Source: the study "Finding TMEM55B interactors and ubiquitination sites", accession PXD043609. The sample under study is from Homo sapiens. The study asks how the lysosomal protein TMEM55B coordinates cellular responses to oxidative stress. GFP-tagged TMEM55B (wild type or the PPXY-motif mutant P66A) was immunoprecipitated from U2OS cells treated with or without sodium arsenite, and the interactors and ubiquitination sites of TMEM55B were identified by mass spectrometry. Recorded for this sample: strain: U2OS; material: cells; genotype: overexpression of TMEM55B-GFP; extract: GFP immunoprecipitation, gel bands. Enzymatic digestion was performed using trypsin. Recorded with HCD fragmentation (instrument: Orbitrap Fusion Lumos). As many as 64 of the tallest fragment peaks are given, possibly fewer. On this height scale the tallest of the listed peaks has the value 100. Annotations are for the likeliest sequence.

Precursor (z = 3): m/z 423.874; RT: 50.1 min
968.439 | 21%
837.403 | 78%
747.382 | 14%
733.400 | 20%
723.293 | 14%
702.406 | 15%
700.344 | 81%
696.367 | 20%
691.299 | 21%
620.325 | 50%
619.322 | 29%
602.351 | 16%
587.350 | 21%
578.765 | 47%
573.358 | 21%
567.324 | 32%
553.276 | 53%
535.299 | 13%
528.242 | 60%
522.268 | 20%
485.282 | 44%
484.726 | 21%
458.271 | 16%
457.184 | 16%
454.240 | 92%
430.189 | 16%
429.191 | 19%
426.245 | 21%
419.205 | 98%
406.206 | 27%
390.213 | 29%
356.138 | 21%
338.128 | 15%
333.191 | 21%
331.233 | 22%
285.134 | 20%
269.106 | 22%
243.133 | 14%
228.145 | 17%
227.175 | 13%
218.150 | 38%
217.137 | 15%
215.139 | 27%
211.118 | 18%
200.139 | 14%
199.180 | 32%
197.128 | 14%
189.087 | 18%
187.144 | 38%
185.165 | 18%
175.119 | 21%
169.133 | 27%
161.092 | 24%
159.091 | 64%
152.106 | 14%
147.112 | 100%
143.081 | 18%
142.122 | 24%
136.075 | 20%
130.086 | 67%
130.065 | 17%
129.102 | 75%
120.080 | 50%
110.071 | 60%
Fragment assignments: y1 +K = 147.112, y2 +W = 333.191, y3 +G = 390.213, y4 +Y = 553.276, y5 +F = 700.344, y6 +H = 837.403, y6²⁺ = 419.205, y7 +M = 968.439, y7²⁺ = 484.726, y8²⁺ +S = 528.242, y9²⁺ +T = 578.765, b2 +LT = 215.139, y1-H2O = 129.102, y1-NH3 = 130.086, b2-H2O = 197.128, a2 = 187.144, int TS-CO = 161.092, int TS = 189.087, int MH = 269.106, int HF = 285.134, int SMH-H2O = 338.128, int SMH = 356.138, int TSMH = 457.184, imm. H = 110.071, imm. F = 120.080, imm. Y = 136.075, imm. W = 159.091
Suggested sequence: LTSMHFYGWK - 0.99
Bonds covered: 9 of 9; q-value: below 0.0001; Source protein: Ribonucleoside-diphosphate reductase large subunit (RRM1, P23921); Organism: Homo sapiens; Measured neutral mass: 1268.600 Da; Order taken from the database: none